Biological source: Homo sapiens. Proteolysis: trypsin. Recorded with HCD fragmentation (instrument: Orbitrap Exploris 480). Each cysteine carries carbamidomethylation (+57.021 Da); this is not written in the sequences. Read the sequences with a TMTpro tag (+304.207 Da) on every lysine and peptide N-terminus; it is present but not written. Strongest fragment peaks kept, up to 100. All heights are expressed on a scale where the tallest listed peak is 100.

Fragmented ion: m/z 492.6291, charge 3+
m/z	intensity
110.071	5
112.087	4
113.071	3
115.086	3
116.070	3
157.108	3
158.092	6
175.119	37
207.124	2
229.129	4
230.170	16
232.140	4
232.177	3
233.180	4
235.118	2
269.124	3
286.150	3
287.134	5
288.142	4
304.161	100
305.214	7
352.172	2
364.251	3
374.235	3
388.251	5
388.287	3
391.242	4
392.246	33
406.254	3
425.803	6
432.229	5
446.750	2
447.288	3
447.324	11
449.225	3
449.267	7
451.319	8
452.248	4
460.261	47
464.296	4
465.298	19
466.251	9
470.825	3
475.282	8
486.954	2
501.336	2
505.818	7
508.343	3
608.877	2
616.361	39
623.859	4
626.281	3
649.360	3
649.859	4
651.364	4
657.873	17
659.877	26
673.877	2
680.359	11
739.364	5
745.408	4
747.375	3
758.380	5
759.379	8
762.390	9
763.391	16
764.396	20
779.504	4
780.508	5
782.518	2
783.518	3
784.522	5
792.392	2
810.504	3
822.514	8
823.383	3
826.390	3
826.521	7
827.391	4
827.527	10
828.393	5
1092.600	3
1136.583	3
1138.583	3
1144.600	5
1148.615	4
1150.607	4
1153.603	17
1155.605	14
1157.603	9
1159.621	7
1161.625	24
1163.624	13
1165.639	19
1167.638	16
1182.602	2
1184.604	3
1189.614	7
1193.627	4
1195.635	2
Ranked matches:
- KLCPHGR: 0.90
Modifications: only the fixed ones
Error: -2.2 ppm
Bonds covered: 5 of 6
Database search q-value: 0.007
Neutral mass: 1474.865 Da
Labelled peaks: 110.071: H immonium, 112.087: R-NH3 immonium, 157.108: y1-H2O, 158.092: y1-NH3, 175.119: y1, 232.140: y2, 305.214: whole tag, 352.172: y3-NH3, 425.803: b2^2+, 449.225: y4-NH3, 466.251: y4, 486.954: precursor-NH3^3+, 505.818: b3^2+, 626.281: y5, 739.364: y6